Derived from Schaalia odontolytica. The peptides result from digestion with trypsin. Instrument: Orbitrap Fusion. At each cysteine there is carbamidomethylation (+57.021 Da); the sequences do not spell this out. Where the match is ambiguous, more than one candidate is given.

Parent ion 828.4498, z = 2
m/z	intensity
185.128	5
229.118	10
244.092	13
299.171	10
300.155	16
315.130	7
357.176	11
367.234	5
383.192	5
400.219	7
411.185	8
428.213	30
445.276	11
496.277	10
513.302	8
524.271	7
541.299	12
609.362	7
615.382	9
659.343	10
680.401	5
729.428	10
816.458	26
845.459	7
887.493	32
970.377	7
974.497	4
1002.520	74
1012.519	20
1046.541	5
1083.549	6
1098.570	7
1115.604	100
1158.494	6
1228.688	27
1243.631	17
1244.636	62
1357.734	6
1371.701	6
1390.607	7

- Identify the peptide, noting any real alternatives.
  LANEILDASNGLGAAVK
Probability: 99%
Next best: none in contention

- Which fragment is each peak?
  y5 = 445.28 | y7 = 615.38 | y8 = 729.43 | y9 = 816.46 | y10 = 887.49 | y11 = 1002.52 | y12 = 1115.60 | y13 = 1228.69 | y14 = 1357.73 | b2 = 185.13 | b3 = 299.17 | b4 = 428.21 | b5 = 541.30 | y9-NH3²⁺ = 400.22 | y12-NH3 = 1098.57 | b4-NH3 = 411.19 | b5-NH3 = 524.27 | a5 = 513.30 | internal LD = 229.12 | internal NE = 244.09 | internal LDA = 300.16 | internal ANE = 315.13 | internal NEI = 357.18

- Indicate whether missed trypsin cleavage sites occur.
  None present.

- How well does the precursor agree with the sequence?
  The calculated m/z comes out at 828.4518, for an error of -2.4 ppm.

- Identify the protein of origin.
  Small ribosomal subunit protein uS7 (rpsG, A0A6N2SBP7), residues 120 to 136.

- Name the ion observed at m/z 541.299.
  m/z 541.299 corresponds to b5, i.e. the first 5 residues (LANEI), charge 1+.